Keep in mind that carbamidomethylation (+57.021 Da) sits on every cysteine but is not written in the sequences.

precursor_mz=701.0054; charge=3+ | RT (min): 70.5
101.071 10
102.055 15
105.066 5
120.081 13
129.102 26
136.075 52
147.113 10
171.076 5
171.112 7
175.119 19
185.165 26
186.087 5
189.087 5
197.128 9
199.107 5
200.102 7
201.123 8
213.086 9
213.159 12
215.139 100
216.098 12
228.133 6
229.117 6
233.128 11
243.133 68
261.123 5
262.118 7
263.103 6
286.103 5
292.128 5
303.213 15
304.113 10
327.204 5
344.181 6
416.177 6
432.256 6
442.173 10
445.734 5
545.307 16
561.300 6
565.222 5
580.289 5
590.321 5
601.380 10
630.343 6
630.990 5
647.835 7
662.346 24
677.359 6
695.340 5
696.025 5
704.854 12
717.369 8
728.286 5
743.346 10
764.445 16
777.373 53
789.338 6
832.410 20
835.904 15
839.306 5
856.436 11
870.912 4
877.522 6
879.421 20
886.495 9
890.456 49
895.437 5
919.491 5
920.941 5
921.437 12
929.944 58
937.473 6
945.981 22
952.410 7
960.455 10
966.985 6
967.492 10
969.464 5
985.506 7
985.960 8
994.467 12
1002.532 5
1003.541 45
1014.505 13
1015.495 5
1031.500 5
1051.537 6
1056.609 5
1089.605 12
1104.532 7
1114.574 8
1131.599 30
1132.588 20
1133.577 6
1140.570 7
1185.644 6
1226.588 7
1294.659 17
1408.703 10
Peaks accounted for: 101.071 is imm(Q), 102.055 is imm(E), 120.081 is imm(F), 136.075 is imm(Y), 171.076 is internal TS-H2O, 175.119 is y1, 189.087 is internal TS, 201.123 is internal ID-CO, 215.139 is a2, 229.117 is internal ID, 243.133 is b2, 262.118 is internal FN, 263.103 is internal DF, 286.103 is internal TSD-H2O, 292.128 is internal YQ, 303.213 is y2, 304.113 is internal TSD, 344.181 is b3, 432.256 is y3, 445.734 is y7 2+, 561.300 is y4, 647.835 is y10 2+, 662.346 is y5, 704.854 is y11 2+, 777.373 is y6, 789.338 is b7-H2O, 835.904 is y13 2+, 870.912 is y14-NH3 2+, 879.421 is y14 2+, 890.456 is y7, 920.941 is y15-H2O 2+, 921.437 is y15-NH3 2+, 929.944 is y15 2+, 952.410 is b8-H2O, 985.960 is y16-NH3 2+, 994.467 is y16 2+, 1003.541 is y8, 1114.574 is y9-NH3, 1131.599 is y9, 1294.659 is y10, 1408.703 is y11
Interpretation: LETSDFNYQLIDTEEKR
ID confidence: 98%
Mods: none; Chemical formula: C91H141N23O34; Theoretical neutral mass: 2100.0011 Da; Explained intensity: 60%; Bond coverage: 15 of 16; Protein match: DNA polymerase I (polA, A0AAQ0LTH3); Protein positions: 342-358; Protein's organism: Bacteroides intestinalis; Observed mass: 2099.994 Da
Further peaks fit a co-eluting peptide: VINLDKDSEPDIYNAIKR (3+), giving 213.159 is b2, 327.204 is b3, 601.380 is y5, 764.445 is y6, 877.522 is y7, 1014.505 is b9, 1089.605 is y9, 1226.588 is b11

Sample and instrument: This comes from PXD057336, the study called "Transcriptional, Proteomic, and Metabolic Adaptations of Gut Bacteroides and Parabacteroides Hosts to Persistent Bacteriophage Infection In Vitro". Digestion protease: trypsin. Spectra were acquired by HCD fragmentation; the instrument was Orbitrap Exploris 480.